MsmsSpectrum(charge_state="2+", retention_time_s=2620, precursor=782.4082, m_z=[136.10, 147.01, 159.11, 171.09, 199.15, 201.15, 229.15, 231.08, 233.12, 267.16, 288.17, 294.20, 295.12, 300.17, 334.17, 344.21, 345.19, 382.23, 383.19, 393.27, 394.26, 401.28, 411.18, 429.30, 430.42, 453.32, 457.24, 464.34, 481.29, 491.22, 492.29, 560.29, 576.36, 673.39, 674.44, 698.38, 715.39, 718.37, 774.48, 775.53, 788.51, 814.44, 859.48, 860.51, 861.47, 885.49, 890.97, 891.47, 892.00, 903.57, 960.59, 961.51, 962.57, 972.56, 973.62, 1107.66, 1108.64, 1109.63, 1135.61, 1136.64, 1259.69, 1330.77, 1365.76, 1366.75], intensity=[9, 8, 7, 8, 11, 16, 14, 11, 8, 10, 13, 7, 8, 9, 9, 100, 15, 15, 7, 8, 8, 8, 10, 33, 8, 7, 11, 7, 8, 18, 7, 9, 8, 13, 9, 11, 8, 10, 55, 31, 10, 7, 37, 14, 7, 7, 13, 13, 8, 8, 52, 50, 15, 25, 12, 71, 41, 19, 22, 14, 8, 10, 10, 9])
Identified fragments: y2 +FK = 294.20, y3 +V = 393.27, y4 +A = 464.34, y7 +PVN = 774.48, y8 +E = 903.57, y9 +G = 960.59, y10 +F = 1107.66, b2 +LD = 229.15, b3 +D = 344.21, b4 +I = 457.24, y5-18 = 560.29, y8-18 = 885.49, a2 = 201.15, a4 = 429.30, a5 = 576.36, a8 = 859.48, y7 isotope = 775.53, y10 isotope = 1108.64
Candidates, best first:
1. LDDIFGEPVNAVFK, firm
Modified residues: none | Monoisotopic mass: 1562.7981 Da | Precursor mass error: +2.4 ppm | Cleavages seen: 9 of 13 | Organism: Nitrosopumilus maritimus | Observed mass: 1562.802 Da

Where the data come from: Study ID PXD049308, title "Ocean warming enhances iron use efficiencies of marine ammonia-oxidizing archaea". The sample analysed here came from Nitrosopumilus maritimus SCM1. Conditions of this sample: strain: SCM1; material: whole cells; medium: trace metal clean medium with 1 mM ammonia. Peptides were generated by digestion with trypsin. Instrument used: Orbitrap Fusion. Fragment m/z values are accurate only to about 0.5.